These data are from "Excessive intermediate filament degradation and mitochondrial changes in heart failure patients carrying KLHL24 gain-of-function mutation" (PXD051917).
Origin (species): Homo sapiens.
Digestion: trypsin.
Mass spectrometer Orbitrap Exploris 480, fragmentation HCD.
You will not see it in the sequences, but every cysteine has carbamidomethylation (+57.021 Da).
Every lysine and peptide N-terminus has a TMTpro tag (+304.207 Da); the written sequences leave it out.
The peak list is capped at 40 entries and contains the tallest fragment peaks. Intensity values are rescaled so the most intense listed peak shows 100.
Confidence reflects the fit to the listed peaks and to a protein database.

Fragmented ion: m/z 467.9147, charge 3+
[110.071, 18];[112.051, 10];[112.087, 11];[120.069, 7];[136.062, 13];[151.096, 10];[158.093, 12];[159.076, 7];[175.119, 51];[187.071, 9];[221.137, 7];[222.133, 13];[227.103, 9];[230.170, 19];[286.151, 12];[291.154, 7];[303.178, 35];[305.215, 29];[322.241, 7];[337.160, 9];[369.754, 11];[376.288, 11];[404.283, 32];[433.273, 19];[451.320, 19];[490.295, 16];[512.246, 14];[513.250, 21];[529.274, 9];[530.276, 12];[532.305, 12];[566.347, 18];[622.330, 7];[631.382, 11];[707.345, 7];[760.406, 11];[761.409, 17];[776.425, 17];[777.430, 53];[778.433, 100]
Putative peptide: QGCGEDK, probability 90%
Modified residues: only the fixed ones; Chemical formula: C45[13C]14H98N12[15N]4O20S; Calculated mass: 1400.7215 Da; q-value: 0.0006; Taxon: Homo sapiens; Order not fixed by the main ion series: C3-G4
Assignments:
[110.071, 18] ?;[112.051, 10] ?;[112.087, 11] ?;[120.069, 7] ?;[136.062, 13] ?;[151.096, 10] ?;[158.093, 12] ?;[159.076, 7] ?;[175.119, 51] ?;[187.071, 9] ?;[221.137, 7] ?;[222.133, 13] ?;[227.103, 9] ?;[230.170, 19] ?;[286.151, 12] ?;[291.154, 7] ?;[303.178, 35] ?;[305.215, 29] whole tag;[322.241, 7] ?;[337.160, 9] ?;[369.754, 11] ?;[376.288, 11] ?;[404.283, 32] ?;[433.273, 19] b1;[451.320, 19] y1;[490.295, 16] b2;[512.246, 14] ?;[513.250, 21] ?;[529.274, 9] ?;[530.276, 12] ?;[532.305, 12] ?;[566.347, 18] y2;[622.330, 7] a3;[631.382, 11] ?;[707.345, 7] b4;[760.406, 11] ?;[761.409, 17] ?;[776.425, 17] ?;[777.430, 53] ?;[778.433, 100] ?